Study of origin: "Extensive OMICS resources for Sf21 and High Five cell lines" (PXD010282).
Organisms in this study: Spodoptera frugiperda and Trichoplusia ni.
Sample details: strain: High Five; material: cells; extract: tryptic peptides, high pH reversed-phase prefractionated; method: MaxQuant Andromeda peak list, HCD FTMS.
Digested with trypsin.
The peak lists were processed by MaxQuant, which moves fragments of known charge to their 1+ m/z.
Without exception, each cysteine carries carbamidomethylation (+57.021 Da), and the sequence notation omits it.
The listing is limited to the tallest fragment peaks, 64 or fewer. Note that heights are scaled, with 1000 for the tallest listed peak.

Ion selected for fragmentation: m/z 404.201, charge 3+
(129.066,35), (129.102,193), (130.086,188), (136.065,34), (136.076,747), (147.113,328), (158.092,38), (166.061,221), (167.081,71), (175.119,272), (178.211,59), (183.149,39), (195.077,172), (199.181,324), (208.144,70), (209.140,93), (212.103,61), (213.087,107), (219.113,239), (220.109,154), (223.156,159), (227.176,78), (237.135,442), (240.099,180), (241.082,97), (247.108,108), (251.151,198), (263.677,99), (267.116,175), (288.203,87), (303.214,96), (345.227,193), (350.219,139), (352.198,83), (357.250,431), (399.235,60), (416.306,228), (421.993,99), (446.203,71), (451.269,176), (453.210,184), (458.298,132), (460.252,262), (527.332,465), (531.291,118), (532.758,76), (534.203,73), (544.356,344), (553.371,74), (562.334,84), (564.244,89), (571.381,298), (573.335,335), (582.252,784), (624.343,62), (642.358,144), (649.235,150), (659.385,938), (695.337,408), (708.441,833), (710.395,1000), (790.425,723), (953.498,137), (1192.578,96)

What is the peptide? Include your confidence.
#1 QEYMDQLRK - secure

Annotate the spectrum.
- 129.102: y1-H2O
- 130.086: y1-NH3
- 136.076: Imm-Y
- 147.113: y1
- 240.099: b2-H2O
- 241.082: b2-NH3
- 303.214: y2
- 527.332: y4-NH3
- 534.203: b4-H2O
- 544.356: y4
- 642.358: y5-NH3
- 649.235: b5-H2O
- 659.385: y5
- 790.425: y6

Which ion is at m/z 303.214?
The m/z 303.214 peak is y2, meaning the last 2 residues (RK), charge 1+.

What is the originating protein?
Formin-binding protein 1-like isoform X1 (LOC118262538, A0A9R0DU01, Spodoptera frugiperda), residues 186 to 194; number of other genes with the same peptide: 2.